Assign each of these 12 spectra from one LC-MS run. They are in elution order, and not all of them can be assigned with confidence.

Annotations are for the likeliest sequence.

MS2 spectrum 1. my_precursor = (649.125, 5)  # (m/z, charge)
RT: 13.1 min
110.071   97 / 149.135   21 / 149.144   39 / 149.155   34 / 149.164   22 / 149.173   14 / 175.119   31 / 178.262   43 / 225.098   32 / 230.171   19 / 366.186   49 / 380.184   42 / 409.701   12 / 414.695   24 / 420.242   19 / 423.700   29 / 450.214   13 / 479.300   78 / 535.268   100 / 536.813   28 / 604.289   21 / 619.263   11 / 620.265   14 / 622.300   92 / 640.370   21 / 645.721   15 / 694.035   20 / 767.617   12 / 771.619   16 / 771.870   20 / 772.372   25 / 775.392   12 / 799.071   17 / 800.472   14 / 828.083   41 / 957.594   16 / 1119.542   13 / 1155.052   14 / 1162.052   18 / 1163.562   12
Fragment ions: H immonium at 110.071; y1 at 175.119; internal SH at 225.098; b4(2+) at 380.184; b5-18(2+) at 414.695; b1 at 420.242; b5(2+) at 423.700; b6-18(2+) at 450.214; y5(2+) at 479.300; b2 at 535.268; y6(2+) at 536.813; b3-18 at 604.289; b3 at 622.300; y12(3+) at 694.035; y14(3+) at 775.392; y15(3+) at 799.071; y16(3+) at 828.083; y5 at 957.594
Best match: [+304.2071]-DDSHSAEDSEDEK[+304.2071]DDHK[+304.2071]NVR picked at isotope +1 [0.99]
From protein: Nuclear ubiquitous casein and cyclin-dependent kinase substrate 1 (Nucks1, Q80XU3)

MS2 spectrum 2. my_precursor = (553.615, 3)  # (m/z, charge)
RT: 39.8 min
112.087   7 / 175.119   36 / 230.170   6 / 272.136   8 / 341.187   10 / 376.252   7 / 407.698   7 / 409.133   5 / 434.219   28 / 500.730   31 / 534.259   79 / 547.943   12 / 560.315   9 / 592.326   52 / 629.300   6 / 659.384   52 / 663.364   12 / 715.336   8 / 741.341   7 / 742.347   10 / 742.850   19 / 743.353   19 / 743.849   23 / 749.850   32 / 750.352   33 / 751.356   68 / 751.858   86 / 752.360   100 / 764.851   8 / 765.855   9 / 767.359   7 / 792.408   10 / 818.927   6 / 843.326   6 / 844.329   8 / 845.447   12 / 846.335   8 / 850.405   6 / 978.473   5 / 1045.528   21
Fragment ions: R-17 immonium at 112.087; y1 at 175.119; y2-17 at 272.136; b1 at 376.252; internal AEAD[+21.9819] at 409.133; y8(2+) at 434.219; y10(2+) at 534.259; prec-17(3+) at 547.943; y5 at 560.315; b3 at 592.326; y6 at 659.384; b4 at 663.364; b5 at 792.408; y8-17 at 850.405
Best match: [+304.2071]-ATDAEADVASLNR with a sodium ion in place of a proton (+21.982 Da) (unlocalised) [0.90]

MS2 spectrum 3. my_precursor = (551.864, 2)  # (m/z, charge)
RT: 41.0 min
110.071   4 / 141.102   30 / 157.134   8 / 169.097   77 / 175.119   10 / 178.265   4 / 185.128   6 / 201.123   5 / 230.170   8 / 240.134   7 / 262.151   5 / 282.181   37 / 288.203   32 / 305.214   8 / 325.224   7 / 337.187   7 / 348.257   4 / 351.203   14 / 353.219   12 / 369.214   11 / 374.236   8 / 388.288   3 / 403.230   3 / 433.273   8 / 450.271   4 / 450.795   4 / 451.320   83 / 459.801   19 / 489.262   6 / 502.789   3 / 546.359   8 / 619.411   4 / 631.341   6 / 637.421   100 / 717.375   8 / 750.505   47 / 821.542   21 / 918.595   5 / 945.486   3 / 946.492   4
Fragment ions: internal AP-28 at 141.102; a2 at 157.134; internal AP at 169.097; b2 at 185.128; internal LS at 201.123; internal APA at 240.134; b3 at 282.181; whole tag at 305.214; a4 at 325.224; b4 at 353.219; internal PALS at 369.214; y6-18(2+) at 450.795; y1 at 451.320; y6(2+) at 459.801; y3-18 at 619.411; y3 at 637.421; y4 at 750.505; y5 at 821.542; y6 at 918.595
Best match: LAPALSVK[+304.2071] [0.98]
From protein: Transaldolase (Taldo1, Q93092)

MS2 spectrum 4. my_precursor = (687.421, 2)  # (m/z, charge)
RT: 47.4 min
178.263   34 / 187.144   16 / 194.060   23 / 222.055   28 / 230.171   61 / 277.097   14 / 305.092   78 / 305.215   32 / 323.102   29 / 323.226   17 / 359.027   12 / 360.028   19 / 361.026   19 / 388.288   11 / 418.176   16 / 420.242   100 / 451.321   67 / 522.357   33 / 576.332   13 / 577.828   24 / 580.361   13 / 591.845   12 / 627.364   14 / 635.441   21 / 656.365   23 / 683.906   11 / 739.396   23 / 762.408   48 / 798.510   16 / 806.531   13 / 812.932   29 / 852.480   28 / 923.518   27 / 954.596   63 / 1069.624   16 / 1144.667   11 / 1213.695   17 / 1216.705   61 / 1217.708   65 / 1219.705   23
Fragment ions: whole tag at 305.215; b1 at 420.242; y1 at 451.321; y2 at 522.357; b3 at 576.332; y3 at 635.441; b4 at 739.396; y4 at 798.510; b5 at 852.480; b6 at 923.518; y6 at 954.596
Best match: [+304.2071]-N[+0.9840]GVYLAK[+304.2071] [0.98]

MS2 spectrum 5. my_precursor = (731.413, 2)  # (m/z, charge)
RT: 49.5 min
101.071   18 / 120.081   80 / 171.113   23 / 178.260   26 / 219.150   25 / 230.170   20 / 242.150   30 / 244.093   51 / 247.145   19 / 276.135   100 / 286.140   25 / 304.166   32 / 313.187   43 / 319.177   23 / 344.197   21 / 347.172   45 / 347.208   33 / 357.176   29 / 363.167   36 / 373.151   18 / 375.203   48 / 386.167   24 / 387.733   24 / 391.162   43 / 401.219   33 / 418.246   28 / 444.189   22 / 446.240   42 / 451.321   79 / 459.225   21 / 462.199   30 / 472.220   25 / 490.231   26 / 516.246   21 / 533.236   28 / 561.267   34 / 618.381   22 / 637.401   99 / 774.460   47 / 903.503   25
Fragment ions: Q immonium at 101.071; F immonium at 120.081; b3 at 313.187; internal AQF at 347.172; internal QFV at 375.203; internal AQFV at 446.240; y1 at 451.321; y2 at 637.401; y3 at 774.460; y4 at 903.503
Best match: LAQFVEHWK[+304.2071] [0.99]
From protein: Spectrin alpha chain, non-erythrocytic 1 (Sptan1, P16546)

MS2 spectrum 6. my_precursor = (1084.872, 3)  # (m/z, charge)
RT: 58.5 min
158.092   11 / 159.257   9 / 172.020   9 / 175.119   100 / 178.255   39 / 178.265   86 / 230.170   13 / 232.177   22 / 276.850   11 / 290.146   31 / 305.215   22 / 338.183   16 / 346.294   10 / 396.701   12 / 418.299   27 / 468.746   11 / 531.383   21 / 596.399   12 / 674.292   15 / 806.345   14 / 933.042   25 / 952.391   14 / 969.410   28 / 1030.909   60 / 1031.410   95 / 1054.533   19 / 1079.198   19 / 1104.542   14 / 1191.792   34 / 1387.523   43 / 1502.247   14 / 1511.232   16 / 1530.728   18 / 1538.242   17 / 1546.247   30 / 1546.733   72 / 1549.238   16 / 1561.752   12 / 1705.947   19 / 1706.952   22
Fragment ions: y1-17 at 158.092; y1 at 175.119; y2 at 290.146; whole tag at 305.215; b1 at 418.299; b2 at 531.383; b5(2+) at 596.399; y7 at 806.345; b10(2+) at 933.042; y8-17 at 952.391; y8 at 969.410; y16(2+) at 1030.909; y16(2+) M+1 at 1031.410; b5 at 1191.792; y11 at 1387.523; b20-17(2+) at 1530.728
Best match: [+304.2071]-LIIK[+304.2071]DC[+57.0215]RLEDEC[+57.0215]EYAC[+57.0215]GVEDR picked at isotope +1 [0.90]
From protein: Titin (Ttn, A2ASS6)

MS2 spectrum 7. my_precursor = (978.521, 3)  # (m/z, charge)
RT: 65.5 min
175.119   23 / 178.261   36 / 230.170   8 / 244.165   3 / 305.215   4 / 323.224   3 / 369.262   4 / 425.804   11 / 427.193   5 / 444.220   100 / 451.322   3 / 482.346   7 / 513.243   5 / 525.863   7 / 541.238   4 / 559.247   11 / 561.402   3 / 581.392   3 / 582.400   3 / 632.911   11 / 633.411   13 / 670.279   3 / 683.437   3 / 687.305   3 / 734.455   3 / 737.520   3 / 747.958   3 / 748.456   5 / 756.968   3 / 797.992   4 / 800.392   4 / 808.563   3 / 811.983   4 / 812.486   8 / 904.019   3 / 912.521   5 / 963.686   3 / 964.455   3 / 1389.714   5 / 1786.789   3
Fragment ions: y1 at 175.119; whole tag at 305.215; b1(2+) at 369.262; b2(2+) at 425.804; y4-17 at 427.193; y4 at 444.220; b3(2+) at 482.346; b4(2+) at 525.863; y5-18 at 541.238; y5 at 559.247; b6(2+) at 632.911; b6(2+) M+1 at 633.411; y6-17 at 670.279; b7(2+) at 683.437; y6 at 687.305; b1 at 737.520; b8(2+) at 747.958; b8(2+) M+1 at 748.456; y7 at 800.392; b9(2+) at 811.983; b9(2+) M+1 at 812.486; b11(2+) at 912.521; b3 at 963.686
Best match: [+304.2071]-K[+304.2071]LISVDTEQSNFYLQN[+0.9840]GPDR [0.99]
From protein: Ceruloplasmin (Cp, Q61147)

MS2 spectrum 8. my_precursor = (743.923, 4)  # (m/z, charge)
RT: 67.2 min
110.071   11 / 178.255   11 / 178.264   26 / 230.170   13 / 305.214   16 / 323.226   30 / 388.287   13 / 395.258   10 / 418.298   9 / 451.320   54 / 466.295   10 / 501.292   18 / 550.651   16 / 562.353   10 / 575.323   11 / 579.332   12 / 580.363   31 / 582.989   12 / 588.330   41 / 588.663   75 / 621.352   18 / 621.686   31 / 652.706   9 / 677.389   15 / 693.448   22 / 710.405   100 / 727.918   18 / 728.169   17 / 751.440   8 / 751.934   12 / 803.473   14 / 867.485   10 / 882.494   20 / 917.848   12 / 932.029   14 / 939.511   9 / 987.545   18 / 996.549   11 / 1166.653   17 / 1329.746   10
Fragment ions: H immonium at 110.071; whole tag at 305.214; b1 at 418.298; y1 at 451.320; b7(3+) at 501.292; y2-18 at 562.353; y2 at 580.363; b9(3+) at 588.663; b10(3+) at 621.686; y3 at 693.448; b7(2+) at 751.440; b9(2+) at 882.494; b10(2+) at 932.029; y6 at 996.549
Best match: [+304.2071]-LHQK[+304.2071]EEQFN[+0.9840]VLSSELEK[+304.2071] picked at isotope +1 [0.65]; [+304.2071]-LHQ[+0.9840]K[+304.2071]EEQFNVLSSELEK[+304.2071] picked at isotope +1 [0.15]; [+304.2071]-LHQK[+304.2071]EEQ[+0.9840]FNVLSSELEK[+304.2071] picked at isotope +1 [0.10]
From protein: CAP-Gly domain-containing linker protein 1 (Clip1, Q922J3)

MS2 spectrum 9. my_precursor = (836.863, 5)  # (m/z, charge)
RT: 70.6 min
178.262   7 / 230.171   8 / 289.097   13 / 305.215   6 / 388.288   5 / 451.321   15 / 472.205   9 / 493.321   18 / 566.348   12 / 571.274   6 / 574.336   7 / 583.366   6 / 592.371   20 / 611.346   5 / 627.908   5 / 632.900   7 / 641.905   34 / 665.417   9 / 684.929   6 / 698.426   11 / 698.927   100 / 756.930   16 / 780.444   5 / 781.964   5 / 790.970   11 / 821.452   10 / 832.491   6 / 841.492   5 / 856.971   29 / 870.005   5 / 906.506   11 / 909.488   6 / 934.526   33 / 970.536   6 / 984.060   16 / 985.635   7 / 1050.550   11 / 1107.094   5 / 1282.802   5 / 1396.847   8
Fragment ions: internal C[+57.0215]Q at 289.097; whole tag at 305.215; y1 at 451.321; internal PSTGE at 472.205; b3(2+) at 493.321; y2 at 566.348; internal PSTGEV at 571.274; b5-18(2+) at 583.366; b5(2+) at 592.371; b6-18(2+) at 632.900; b6(2+) at 641.905; y3 at 665.417; b7(2+) at 698.927; y8(2+) at 756.930; y4 at 780.444; b9-18(2+) at 781.964; b9(2+) at 790.970; y9(2+) at 821.452; b10-18(2+) at 832.491; b10(2+) at 841.492; y10(2+) at 856.971; b11(2+) at 870.005; y11(2+) at 906.506; y5 at 909.488; b12(2+) at 934.526; y12(2+) at 970.536; b13(2+) at 984.060; b3 at 985.635; y13(2+) at 1050.550; y14(2+) at 1107.094; b6 at 1282.802; b7 at 1396.847
Best match: [+304.2071]-K[+304.2071]TFPTVNPSTGEVIC[+57.0215]QVAEGNK[+304.2071]EDVDK[+304.2071] picked at isotope +1 [0.99]
From protein: Aldehyde dehydrogenase, mitochondrial (Aldh2, P47738)

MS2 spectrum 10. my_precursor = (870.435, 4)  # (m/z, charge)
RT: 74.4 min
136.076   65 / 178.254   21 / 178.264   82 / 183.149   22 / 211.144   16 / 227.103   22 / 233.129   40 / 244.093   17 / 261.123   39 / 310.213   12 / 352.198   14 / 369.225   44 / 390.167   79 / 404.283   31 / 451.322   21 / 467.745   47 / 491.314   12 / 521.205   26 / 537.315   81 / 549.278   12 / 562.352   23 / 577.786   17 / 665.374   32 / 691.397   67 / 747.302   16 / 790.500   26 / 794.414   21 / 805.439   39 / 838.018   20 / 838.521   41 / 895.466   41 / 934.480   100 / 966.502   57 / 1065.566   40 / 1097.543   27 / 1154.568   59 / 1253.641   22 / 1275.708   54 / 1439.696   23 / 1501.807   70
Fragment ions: Y immonium at 136.076; internal PI-28 at 183.149; internal PI at 211.144; internal EP at 227.103; internal PY-28 at 233.129; internal EN at 244.093; internal PY at 261.123; internal PIV at 310.213; y3-17 at 352.198; y3 at 369.225; internal EPY at 390.167; b1 at 404.283; b2 at 491.314; y5 at 537.315; b3 at 562.352; y6 at 665.374; b4 at 691.397; y7 at 794.414; b5 at 805.439; y8 at 895.466; b6 at 934.480; y9 at 966.502; y10 at 1065.566; b7 at 1097.543; b8 at 1154.568; b9 at 1253.641; y12 at 1275.708; b11 at 1439.696; y14 at 1501.807
Best match: [+304.2071]-VSAENEYGVGEPYEM[+15.9949]PEPIVATEQPAPPR picked at isotope +2 [0.85]; [+304.2071]-VSAENEYGVGEP[+15.9949]YEMPEPIVATEQPAPPR picked at isotope +2 [0.10]
The doubt is over which residue is modified.
From protein: Titin (Ttn, A2ASS6)

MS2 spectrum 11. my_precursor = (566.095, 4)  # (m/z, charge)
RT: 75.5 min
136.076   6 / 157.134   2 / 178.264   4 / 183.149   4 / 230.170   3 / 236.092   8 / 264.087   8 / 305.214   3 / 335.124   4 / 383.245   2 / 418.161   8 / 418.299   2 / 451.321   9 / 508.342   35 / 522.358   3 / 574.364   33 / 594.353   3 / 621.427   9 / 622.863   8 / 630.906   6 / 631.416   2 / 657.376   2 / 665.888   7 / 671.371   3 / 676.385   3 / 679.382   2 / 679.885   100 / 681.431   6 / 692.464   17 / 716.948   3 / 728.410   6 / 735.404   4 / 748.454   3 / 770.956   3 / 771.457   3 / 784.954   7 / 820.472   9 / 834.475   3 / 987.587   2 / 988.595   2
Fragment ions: whole tag at 305.214; b1 at 418.299; y1 at 451.321; y2 at 508.342; b7(2+) at 594.353; y3 at 621.427; b8(2+) at 622.863; b9-17(2+) at 671.371; b3 at 676.385; b9(2+) at 679.885; y4 at 692.464; b10(2+) at 728.410; b4-18 at 771.457; b11(2+) at 784.954; b12(2+) at 820.472
Best match: [+304.2071]-IEEIRLEGNPIALGK[+304.2071] picked at isotope +1 [0.99]
From protein: Mimecan (Ogn, Q62000)

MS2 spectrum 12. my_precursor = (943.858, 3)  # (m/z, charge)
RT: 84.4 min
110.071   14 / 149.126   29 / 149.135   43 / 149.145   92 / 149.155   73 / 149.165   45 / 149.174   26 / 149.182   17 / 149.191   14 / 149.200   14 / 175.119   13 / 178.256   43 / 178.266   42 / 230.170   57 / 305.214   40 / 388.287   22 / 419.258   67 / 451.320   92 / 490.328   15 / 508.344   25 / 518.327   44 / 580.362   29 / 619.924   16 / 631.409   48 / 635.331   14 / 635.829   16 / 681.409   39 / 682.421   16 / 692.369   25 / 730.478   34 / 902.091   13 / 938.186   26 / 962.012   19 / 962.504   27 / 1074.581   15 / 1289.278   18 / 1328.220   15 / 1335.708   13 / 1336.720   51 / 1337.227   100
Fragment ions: whole tag at 305.214; b1 at 419.258; y1 at 451.320; a2 at 490.328; b2 at 518.327; y2 at 580.362; b3 at 631.409; y3 at 681.409; b4 at 730.478; b16(2+) at 1074.581
Best match: [+304.2071]-NVLVTLYERDEGNNLLTEK[+304.2071] picked at isotope +1 [0.50]; [+304.2071]-NVLVTLYERDEGN[+0.9840]NLLTEK[+304.2071] [0.20]; [+304.2071]-NVLVTLYERDEGNN[+0.9840]LLTEK[+304.2071] [0.15]
The extra dalton could be deamidation or an isotope peak.
From protein: SPARC (Sparc, P07214)

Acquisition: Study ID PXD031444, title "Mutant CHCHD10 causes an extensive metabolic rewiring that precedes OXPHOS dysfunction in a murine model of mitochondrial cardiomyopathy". Material from Mus musculus was analysed. Heart tissue was minced, homogenized and lysed in 9 M urea, 50 mM Tris pH 8 with phosphatase and protease inhibitors. LC-MS/MS was run on an Orbitrap Fusion Lumos. Proteolytic enzyme: trypsin. The fragmentation method was HCD, and the measurements were made on Orbitrap Fusion Lumos.